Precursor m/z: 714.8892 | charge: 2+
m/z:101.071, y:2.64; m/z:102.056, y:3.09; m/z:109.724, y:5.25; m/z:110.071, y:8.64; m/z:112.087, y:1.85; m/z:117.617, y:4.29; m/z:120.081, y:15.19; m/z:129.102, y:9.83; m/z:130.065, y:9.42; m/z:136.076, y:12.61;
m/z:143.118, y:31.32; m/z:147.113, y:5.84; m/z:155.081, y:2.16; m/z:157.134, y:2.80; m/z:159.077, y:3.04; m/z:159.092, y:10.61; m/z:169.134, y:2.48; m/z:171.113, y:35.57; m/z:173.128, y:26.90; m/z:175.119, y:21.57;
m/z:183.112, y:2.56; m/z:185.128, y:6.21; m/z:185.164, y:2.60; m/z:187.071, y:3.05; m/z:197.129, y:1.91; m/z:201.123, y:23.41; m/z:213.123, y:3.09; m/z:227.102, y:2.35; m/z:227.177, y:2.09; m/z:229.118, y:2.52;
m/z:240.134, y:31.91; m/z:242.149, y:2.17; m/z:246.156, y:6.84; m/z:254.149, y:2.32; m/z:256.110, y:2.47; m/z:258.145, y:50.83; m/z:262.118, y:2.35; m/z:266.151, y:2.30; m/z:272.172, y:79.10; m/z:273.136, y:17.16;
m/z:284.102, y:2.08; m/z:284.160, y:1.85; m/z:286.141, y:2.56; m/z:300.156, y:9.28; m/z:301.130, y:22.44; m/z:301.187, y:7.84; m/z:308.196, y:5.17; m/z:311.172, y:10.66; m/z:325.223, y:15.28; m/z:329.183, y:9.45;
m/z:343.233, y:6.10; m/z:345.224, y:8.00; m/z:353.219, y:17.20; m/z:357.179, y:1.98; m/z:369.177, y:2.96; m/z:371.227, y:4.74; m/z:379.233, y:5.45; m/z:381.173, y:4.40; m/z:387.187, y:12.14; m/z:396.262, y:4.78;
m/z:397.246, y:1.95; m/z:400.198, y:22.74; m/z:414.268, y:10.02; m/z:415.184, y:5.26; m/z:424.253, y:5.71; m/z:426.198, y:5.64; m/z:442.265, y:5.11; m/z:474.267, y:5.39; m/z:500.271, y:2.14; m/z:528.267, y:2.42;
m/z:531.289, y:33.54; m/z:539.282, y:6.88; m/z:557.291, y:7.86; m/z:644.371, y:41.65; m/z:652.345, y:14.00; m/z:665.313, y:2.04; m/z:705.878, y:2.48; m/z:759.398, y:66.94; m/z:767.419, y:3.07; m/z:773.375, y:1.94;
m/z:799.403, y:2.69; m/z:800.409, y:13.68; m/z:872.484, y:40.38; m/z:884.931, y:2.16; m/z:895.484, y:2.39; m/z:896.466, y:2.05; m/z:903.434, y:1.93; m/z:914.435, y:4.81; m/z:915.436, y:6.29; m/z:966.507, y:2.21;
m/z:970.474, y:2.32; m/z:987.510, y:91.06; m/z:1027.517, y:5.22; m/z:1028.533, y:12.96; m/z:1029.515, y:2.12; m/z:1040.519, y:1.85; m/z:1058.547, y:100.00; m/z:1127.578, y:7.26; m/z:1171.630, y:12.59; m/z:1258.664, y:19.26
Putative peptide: GLSLADIDLGEVAR [99%]
Modifications: none
Chemical formula: C61H105N17O22
Mass error: +1.3 ppm
Explained intensity: 64%
Backbone bonds with an ion: 12 of 13
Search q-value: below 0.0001
Protein: Putative peptidyl-prolyl cis-trans isomerase (Pden_2133, A1B3Y1)
Location: 299-312
Organism: Paracoccus denitrificans
Order taken from the database: G1-L2
Interpreted peaks: Imm-E 102.056 | Imm-R-17 112.087 | a2 143.118 | internal LA-28 157.134 | internal AD-28 159.077 | b2 171.113 | internal LS-28 173.128 | y1 175.119 | internal LS-18 183.112 | internal LA 185.128 | internal AD 187.071 | internal LS 201.123 | internal DI 229.118 | b3-18 240.134 | y2 246.156 | b3 258.145 | internal DLG 286.141 | internal LAD 300.156 | a4 343.233 | y3 345.224 | b4-18 353.219 | internal GEVA 357.179 | b4 371.227 | internal SLAD 387.187 | a5 414.268 | internal ADID 415.184 | b5-18 424.253 | b5 442.265 | y4 474.267 | y5 531.289 | b6-18 539.282 | b6 557.291 | y6 644.371 | precursor-18(2+) 705.878 | y7 759.398 | y8 872.484 | y9 987.510 | y10 1058.547 | y11 1171.630 | y12 1258.664
Probably co-isolated: NWVLDFPPADPR (2+, m/z 713.86): y2 272.172 | b2 301.130 | b3 400.198 | y6 652.345 | y8 914.435 | y9 1027.517 | b9 1040.519

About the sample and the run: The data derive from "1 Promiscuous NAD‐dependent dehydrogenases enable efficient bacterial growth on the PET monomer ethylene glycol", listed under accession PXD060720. The sample originates from Paracoccus denitrificans SD1. Experimental condition: material: cells. Cleavage enzyme: trypsin. For these measurements the instrument was Orbitrap Exploris 480 and fragmentation was done by HCD.